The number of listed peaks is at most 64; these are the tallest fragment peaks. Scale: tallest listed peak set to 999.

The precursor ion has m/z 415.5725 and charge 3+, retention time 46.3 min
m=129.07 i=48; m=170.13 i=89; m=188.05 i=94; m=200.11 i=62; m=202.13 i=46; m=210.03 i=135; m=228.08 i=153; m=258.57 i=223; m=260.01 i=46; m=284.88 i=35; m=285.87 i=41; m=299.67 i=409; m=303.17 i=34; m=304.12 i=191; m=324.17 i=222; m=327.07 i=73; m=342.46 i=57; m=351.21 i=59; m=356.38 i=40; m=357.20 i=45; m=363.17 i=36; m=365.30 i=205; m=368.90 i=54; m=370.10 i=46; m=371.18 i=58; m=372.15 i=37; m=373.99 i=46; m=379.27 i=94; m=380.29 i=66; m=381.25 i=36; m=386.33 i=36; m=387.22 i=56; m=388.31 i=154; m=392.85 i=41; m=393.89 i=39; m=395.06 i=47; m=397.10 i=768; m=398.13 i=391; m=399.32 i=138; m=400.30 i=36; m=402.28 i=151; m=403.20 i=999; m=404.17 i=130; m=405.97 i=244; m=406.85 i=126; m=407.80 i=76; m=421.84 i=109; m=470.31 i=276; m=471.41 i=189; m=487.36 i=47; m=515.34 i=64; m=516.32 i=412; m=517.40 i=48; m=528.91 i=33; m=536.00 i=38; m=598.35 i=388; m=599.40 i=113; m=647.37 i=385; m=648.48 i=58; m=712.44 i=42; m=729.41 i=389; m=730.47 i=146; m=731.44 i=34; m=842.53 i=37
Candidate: KDLIQMLVQ(deam)R (confidence 0.99)
Modified residues: deamidation on Q9; Chemical formula: C54H97N15O16S; Calculated mass: 1243.6958 Da; Cleavages seen: 6 of 9; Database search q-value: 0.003; Measured neutral mass: 1243.696 Da; Stretches of unproven order: K1-L3, Q9-R10
Annotation:
- y(2), 304.12
- y(3), 403.20
- y(3)^2+, 202.13
- y(4), 516.32
- y(4)^2+, 258.57
- y(5), 647.37
- y(5)^2+, 324.17
- y(6)^2+, 388.31
- b(3), 357.20
- b(4), 470.31
- b(5), 598.35
- b(5)^2+, 299.67
- b(6), 729.41
- b(6)^2+, 365.30
- b(7), 842.53
- b(7)^2+, 421.84
- y(3) isotope, 404.17
- y(4) isotope, 517.40
- b(5) isotope, 599.40
- y(5) isotope, 648.48
- b(6) isotope, 730.47

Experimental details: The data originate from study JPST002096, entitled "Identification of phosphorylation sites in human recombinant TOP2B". Sample source (organism): Homo sapiens. The protease here was trypsin. Peptides were fragmented with CID. Fragment tolerance: 0.5 m/z.